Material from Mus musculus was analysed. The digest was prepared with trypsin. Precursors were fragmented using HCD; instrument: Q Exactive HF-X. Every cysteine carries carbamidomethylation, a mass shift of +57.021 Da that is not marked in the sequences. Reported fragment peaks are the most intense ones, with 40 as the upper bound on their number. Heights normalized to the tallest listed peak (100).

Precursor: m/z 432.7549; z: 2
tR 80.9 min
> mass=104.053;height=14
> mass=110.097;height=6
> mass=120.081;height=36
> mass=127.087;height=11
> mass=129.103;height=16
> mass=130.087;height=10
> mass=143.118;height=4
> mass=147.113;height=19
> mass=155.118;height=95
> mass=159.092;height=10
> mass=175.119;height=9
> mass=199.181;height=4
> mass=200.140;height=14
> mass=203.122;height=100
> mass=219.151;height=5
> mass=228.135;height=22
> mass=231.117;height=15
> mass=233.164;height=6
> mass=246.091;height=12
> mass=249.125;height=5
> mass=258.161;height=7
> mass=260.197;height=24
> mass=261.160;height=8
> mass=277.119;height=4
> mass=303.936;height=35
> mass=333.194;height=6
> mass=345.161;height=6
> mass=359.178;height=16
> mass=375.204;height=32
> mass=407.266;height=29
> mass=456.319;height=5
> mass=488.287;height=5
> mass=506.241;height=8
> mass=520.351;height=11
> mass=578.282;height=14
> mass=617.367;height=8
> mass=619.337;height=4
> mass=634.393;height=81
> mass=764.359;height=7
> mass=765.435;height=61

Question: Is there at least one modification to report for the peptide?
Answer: Nope.

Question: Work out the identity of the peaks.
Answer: a2 at 203.122 | y5 at 634.393 | y6 at 765.435 | imm(F) at 120.081 | NIF internal at 375.204 | y3 at 407.266 | y2 at 260.197 | NI internal at 228.135 | y1 at 147.113 | y1-H2O at 129.103 | MNI internal at 359.178 | b2 at 231.117 | NI-CO internal at 200.140 | imm(M) at 104.053 | MN internal at 246.091 | y4 at 520.351 | y1-NH3 at 130.087 | IF internal at 261.160 | MNIF internal at 506.241 | y5-NH3 at 617.367 | b3 at 345.161 | IF-CO internal at 233.164 | NIFL internal at 488.287

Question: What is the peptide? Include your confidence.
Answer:
1. VMNIFLK	0.99

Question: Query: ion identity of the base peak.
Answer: What appears at m/z 203.122 is a2, namely the first 2 residues (VM), charge 1+, minus CO.